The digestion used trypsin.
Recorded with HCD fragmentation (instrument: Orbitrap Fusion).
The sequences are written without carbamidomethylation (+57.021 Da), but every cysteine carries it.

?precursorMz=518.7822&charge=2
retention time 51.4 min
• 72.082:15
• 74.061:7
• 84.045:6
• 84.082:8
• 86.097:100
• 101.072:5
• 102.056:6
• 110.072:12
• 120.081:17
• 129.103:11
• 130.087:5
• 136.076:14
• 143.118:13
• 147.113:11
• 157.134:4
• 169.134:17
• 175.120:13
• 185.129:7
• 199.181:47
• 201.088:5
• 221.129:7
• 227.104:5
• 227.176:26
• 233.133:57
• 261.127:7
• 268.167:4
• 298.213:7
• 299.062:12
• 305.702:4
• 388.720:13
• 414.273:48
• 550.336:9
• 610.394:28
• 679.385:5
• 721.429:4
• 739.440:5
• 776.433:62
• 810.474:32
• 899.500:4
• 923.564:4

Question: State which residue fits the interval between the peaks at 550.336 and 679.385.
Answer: Between the peaks lies a gap of 129.049, matching glutamate (E), for which the residue mass is 129.043.

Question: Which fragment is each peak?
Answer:
mz,ion
175.120,y1 +R
550.336,y4 +VLY
679.385,y5 +E
776.433,y6 +P
388.720,y6++
261.127,b2 +M(ox)L
233.133,a2
227.104,int PE
72.082,imm. V
84.045,imm. E-H2O
86.097,imm. L/I
102.056,imm. E
136.076,imm. Y

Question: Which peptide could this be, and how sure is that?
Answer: M(ox)LPEVLYR [very high, 99%]
Likely also present: LLAEPVPGIK/2 at m/z 518.83, with y1 147.113, b2 227.176, b3 298.213, y4 414.273, y6 610.394, y7 739.440, y8 810.474, y9 923.564